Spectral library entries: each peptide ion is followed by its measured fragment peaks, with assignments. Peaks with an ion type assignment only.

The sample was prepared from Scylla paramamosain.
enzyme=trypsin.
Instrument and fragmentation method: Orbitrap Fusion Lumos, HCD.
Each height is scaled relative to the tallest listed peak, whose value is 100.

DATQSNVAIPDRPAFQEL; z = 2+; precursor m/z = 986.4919
101.071 6 immonium Q
120.081 10 immonium F
159.076 9 a2
169.097 9 internal PA
187.071 12 b2
202.082 7 internal SN
212.103 12 internal TQ-H2O
213.087 7 internal PD
214.118 5 internal NV
230.113 16 internal TQ
270.108 12 b3-H2O
276.134 5 internal FQ
301.151 8 internal ATQ
369.188 12 internal PDR
371.192 5 y3-H2O
398.166 5 b4-H2O
444.224 7 internal PAFQ
704.359 6 y6
843.434 12 y7-NH3
860.461 29 y7
1072.541 100 y9
1185.625 18 y10
1256.663 37 y11
1355.730 7 y12
1469.771 7 y13
1556.798 8 y14
ID confidence: 99%

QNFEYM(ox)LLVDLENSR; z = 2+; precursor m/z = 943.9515
101.071 11 a1
120.081 83 immonium F
136.076 43 immonium Y
175.119 36 y1
225.098 35 b2-H2O
226.082 25 b2-NH3
243.109 22 b2
262.151 10 y2
277.118 24 internal FE
311.106 10 internal YM(ox)
328.187 12 internal LVD
359.168 15 y3-NH3
373.151 28 b3-NH3
376.194 26 y3
390.178 11 b3
501.208 12 b4-H2O
502.193 21 b4-NH3
505.236 10 y4
600.307 12 y5-H2O
618.320 100 y5
733.347 31 y6
832.415 34 y7
1058.584 40 y9
1141.621 36 y10-CH4SO
1304.684 38 y11-CH4SO
1433.726 15 y12-CH4SO
ID confidence: 99%